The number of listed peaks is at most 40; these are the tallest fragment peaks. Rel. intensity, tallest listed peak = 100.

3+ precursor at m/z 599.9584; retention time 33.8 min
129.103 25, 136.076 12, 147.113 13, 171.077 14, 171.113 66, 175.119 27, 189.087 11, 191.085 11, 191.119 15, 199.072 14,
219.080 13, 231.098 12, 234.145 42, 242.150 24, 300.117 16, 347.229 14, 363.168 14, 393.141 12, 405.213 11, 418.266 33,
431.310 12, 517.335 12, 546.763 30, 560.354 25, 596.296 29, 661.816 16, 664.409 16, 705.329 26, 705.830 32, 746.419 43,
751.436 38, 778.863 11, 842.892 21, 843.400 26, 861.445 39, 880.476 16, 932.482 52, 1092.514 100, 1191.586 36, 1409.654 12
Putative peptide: IGAFSMVC(+57.02)ADADEKKR
Assignment confidence: 99%
Elemental formula: C75H124N22O25S2; Calculated mass: 1796.8549 Da; Mass error: -0.9 ppm; Backbone bonds with an ion: 13 of 15; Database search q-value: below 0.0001; Protein match: Aspartate aminotransferase (FUG_LOCUS296850, A0A4U9FAG3); Residues: 280-295; Taxon: Gibberella zeae; Observed mass: 1796.853 Da
Identified fragments: y9 at 1092.514, b2 at 171.113, y8 at 932.482, y6 at 746.419, y7 at 861.445, y10 at 1191.586, y12++ M+1 at 705.830, y9++ at 546.763, y10++ at 596.296, y1 at 175.119, y12++ at 705.329, y15++ M+1 at 843.400, y4 at 560.354, b3 at 242.150, y15++ at 842.892, y11++ at 661.816, GAFS internal at 363.168, SM internal at 219.080, y3 at 431.310, y12 at 1409.654, SM-CO internal at 191.085, y13++ at 778.863
Probably mixed in: ESTESFVAISK (2+), giving y1 at 147.113, y2 at 234.145, y3 at 347.229, y4 at 418.266, y5 at 517.335, y6 at 664.409, y7 at 751.436, y8 at 880.476

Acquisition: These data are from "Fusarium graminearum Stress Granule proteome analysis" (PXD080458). The sample originates from Fusarium graminearum. Recorded for this sample: extract: stress granule-enriched fraction. For digestion, trypsin was used. Note that the instrument was Q Exactive.